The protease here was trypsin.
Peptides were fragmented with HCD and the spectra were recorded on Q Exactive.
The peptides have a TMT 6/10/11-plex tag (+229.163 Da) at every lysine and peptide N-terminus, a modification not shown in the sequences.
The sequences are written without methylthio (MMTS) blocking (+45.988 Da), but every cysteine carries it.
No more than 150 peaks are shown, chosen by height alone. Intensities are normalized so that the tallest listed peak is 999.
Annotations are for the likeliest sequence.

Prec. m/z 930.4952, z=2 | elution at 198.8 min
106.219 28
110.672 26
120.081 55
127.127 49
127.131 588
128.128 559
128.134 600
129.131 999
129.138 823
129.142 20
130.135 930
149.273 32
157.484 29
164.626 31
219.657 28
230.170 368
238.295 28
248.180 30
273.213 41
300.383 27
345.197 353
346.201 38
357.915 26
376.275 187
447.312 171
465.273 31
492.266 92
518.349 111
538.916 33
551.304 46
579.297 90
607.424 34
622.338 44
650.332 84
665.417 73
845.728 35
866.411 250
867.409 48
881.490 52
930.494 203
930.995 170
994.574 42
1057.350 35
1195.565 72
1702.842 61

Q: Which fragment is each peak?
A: immonium F (120.081), reporter (127.127), reporter (127.131), reporter (128.128), reporter (128.134), reporter (129.131), reporter (129.138), reporter (129.142), reporter (130.135), tag ion (230.170), b1 (345.197), b1 isotope (346.201), y1 (376.275), y2 (447.312), b2 (492.266), y3 (518.349), a3 (551.304), b3 (579.297), a4 (622.338), b4 (650.332), y4 (665.417), b6 (866.411), b6 isotope (867.409), y6 (881.490), precursor++ (930.494), precursor++ isotope (930.995), y7 (994.574), b9 (1195.565)

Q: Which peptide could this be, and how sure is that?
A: DFSATDLSEFAAK
Posterior probability: 0.99
Other possibilities: none in contention

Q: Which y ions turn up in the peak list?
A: y1, y2, y3, y4, y6 and y7.